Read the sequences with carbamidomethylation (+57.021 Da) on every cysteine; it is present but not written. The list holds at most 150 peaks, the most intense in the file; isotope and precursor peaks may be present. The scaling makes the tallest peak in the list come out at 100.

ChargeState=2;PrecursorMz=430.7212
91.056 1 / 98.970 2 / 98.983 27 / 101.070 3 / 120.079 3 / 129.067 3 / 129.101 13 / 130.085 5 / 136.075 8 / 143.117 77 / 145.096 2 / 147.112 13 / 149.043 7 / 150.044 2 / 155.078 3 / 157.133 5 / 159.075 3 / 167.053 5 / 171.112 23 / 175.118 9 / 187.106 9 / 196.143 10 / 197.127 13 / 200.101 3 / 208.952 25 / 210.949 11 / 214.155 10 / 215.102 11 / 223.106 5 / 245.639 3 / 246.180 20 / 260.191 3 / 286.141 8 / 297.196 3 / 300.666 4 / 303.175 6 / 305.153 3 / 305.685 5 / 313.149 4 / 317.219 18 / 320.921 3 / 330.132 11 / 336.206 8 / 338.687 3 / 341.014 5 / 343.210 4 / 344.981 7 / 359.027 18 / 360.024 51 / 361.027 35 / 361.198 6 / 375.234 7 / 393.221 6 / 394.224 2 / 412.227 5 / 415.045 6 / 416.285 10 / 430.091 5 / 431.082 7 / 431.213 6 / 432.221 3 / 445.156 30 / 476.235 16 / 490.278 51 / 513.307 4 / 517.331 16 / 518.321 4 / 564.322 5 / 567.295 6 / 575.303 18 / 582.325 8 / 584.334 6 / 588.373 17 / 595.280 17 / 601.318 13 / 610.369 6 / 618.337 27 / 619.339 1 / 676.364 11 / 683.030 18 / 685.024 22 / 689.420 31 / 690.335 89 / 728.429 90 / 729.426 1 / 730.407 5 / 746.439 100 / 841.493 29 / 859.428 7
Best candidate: GLDVDDVK (high, 95%)
Mods: none; Matched intensity: 26%; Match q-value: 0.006; Protein: RNA helicase (DmRH5, Q8MZI3); Position in protein: 467-474; Species: Drosophila melanogaster; Order not fixed by the main ion series: G1-L2
Peaks accounted for: 129.101 y1-H2O, 130.085 y1-NH3, 143.117 a2, 147.112 y1, 171.112 b2, 246.180 y2, 286.141 b3, 330.132 internal DVD, 445.156 internal DVDD, 476.235 y4, 575.303 y5, 690.335 y6
Probable co-eluting peptide: LGTATVGLK, 2+, precursor 430.27. Ions: 317.219 y3, 416.285 y4, 517.331 y5, 588.373 y6, 689.420 y7, 746.439 y8

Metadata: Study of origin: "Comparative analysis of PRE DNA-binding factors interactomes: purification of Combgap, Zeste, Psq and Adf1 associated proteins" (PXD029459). Sample source (organism): Drosophila melanogaster. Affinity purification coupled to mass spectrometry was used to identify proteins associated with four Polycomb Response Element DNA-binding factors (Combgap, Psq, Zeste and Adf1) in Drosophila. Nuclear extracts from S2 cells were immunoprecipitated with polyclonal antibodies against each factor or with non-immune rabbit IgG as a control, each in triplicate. The sample: strain: S2 cells; material: nuclear extract; extract: immunoprecipitation eluate. Proteins were proteolysed with trypsin. Analysis was carried out on Orbitrap Fusion Lumos.